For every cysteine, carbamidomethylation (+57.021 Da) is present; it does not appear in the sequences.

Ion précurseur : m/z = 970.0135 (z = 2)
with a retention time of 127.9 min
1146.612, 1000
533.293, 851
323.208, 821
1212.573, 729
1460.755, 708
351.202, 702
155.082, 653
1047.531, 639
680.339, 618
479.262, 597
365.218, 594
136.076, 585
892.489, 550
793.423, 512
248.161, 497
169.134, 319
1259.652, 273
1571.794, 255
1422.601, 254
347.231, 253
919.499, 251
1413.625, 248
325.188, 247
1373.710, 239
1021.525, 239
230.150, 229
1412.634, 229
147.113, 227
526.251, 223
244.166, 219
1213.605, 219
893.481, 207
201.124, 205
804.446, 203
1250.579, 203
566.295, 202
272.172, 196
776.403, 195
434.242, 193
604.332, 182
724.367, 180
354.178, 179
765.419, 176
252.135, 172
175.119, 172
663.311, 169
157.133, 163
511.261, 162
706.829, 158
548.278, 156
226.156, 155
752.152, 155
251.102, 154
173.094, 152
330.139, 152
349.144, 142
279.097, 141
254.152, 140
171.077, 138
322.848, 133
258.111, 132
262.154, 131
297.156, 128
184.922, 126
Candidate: PGPVQSNIVENSLAGEVTK
Probability correct: 0.99
Modifications: none
Monoisotopic mass: 1938.0058 Da
Error: +3.4 ppm
Bond coverage: 15 of 18
Ion assignments:
1146.612, 1000 y11
533.293, 851 y5
323.208, 821 a4
1212.573, 729 none
1460.755, 708 y14
351.202, 702 b4
155.082, 653 b2
1047.531, 639 y10
680.339, 618 b7
479.262, 597 b5
365.218, 594 none
136.076, 585 none
892.489, 550 b9
793.423, 512 b8
248.161, 497 y2
169.134, 319 none
1259.652, 273 none
1571.794, 255 y15-NH3
1422.601, 254 none
347.231, 253 y3
919.499, 251 none
1413.625, 248 none
325.188, 247 PVQ internal
1373.710, 239 y13
1021.525, 239 b10
230.150, 229 y2-H2O
1412.634, 229 none
147.113, 227 y1
526.251, 223 none
244.166, 219 none
1213.605, 219 none
893.481, 207 none
201.124, 205 SL internal
804.446, 203 y8
1250.579, 203 none
566.295, 202 b6
272.172, 196 none
776.403, 195 b8-NH3
434.242, 193 none
604.332, 182 y6
724.367, 180 none
354.178, 179 none
765.419, 176 none
252.135, 172 b3
175.119, 172 none
663.311, 169 b7-NH3
157.133, 163 none
511.261, 162 none
706.829, 158 none
548.278, 156 b6-H2O
226.156, 155 none
752.152, 155 none
251.102, 154 none
173.094, 152 none
330.139, 152 QSN internal
349.144, 142 none
279.097, 141 none
254.152, 140 GPV internal
171.077, 138 none
322.848, 133 none
258.111, 132 AGE internal
262.154, 131 none
297.156, 128 none
184.922, 126 none

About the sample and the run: Sampled organism(s): Homo sapiens. Sample details: material: colon mucosa biopsy; clinical group: rheumatoid arthritis, gastrointestinal healthy; method: label-free LC-MS/MS, Q Exactive Plus, positive DDA. The spectra were recorded with HCD fragmentation.